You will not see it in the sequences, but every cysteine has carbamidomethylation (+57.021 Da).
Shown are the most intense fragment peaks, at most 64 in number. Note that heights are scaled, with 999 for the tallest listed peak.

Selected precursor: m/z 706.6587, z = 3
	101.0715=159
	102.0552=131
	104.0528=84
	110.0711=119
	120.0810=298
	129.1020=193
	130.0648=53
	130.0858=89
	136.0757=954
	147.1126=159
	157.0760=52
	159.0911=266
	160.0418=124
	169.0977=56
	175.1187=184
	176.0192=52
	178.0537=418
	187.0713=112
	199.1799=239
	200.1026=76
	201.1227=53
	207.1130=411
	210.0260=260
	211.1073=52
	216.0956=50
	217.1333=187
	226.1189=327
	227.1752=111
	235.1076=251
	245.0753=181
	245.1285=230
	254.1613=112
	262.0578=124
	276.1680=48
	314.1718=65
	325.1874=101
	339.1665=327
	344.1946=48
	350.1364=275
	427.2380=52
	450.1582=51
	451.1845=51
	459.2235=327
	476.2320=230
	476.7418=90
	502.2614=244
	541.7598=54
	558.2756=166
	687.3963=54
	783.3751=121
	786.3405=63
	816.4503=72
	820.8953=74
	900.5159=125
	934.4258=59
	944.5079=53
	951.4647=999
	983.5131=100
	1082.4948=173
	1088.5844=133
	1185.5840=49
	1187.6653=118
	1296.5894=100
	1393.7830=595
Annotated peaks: {"y1 +R": 175.1187, "y2 +T": 276.1680, "y4 +PE": 502.2614, "y7 +GSH": 783.3751, "y9 +PA": 951.4647, "y9++": 476.2320, "y10 +M": 1082.4948, "y10++": 541.7598, "y12 +DV": 1296.5894, "b2 +YA": 235.1076, "b3 +D": 350.1364, "y9-NH3": 934.4258, "a2": 207.1130, "internal-PA": 169.0977, "internal-AD": 187.0713, "internal-AGS": 216.0956, "internal-PF-CO": 217.1333, "internal-PAG": 226.1189, "internal-DE": 245.0753, "internal-PF": 245.1285, "internal-VDV": 314.1718, "internal-PFV": 344.1946, "internal-PFVD": 459.2235, "Imm-E": 102.0552, "Imm-M": 104.0528, "Imm-H": 110.0711, "Imm-F": 120.0810, "Imm-Y": 136.0757}
Match: YADEPFVDVMPAGSHPETR (prob. 99%)
Monoisotopic mass: 2116.9524 Da
Precursor mass error: +0.9 ppm
Matched intensity: 57%
Measured neutral mass: 2116.954 Da

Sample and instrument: Protease for the digest: trypsin. The instrument in this experiment was Orbitrap Fusion. Processing: isotope clusters collapsed and converted to charge 1; other peaks left as measured.